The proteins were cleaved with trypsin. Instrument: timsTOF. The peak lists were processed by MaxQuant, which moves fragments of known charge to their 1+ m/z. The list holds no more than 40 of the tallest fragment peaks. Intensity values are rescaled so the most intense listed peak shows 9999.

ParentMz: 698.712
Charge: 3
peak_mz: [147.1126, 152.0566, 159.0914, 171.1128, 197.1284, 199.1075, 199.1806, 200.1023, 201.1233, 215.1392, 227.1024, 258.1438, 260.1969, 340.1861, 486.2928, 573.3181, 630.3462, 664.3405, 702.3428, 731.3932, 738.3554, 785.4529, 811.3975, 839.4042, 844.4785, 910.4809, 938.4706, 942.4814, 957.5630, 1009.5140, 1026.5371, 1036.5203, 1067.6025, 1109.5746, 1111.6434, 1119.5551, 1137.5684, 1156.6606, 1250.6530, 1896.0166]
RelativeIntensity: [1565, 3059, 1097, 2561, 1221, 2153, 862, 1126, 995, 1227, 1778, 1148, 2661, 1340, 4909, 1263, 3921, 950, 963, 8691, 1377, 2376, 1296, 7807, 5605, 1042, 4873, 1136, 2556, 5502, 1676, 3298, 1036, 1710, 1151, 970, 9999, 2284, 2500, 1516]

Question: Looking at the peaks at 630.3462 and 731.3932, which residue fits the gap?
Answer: They sit 101.0470 apart, and that matches threonine (T) (residue mass 101.0477).

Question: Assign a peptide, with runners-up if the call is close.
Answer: TPFQVEHVAQLLTGSPELK (prob. 99%)

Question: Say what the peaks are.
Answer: 147.1126 y(1); 171.1128 a(2); 197.1284 int LT-18; 199.1075 b(2); 200.1023 int AQ; 215.1392 int LT; 227.1024 int PE; 260.1969 y(2); 340.1861 int PEL; 486.2928 y(4); 573.3181 y(5); 630.3462 y(6); 702.3428 b(6); 731.3932 y(7); 738.3554 int PFQVEH; 839.4042 b(7); 844.4785 y(8); 910.4809 a(8); 938.4706 b(8); 957.5630 y(9); 1009.5140 b(9); 1067.6025 y(10)-18; 1109.5746 a(10); 1119.5551 b(10)-18; 1137.5684 b(10); 1156.6606 y(11); 1250.6530 b(11); 1896.0166 y(17)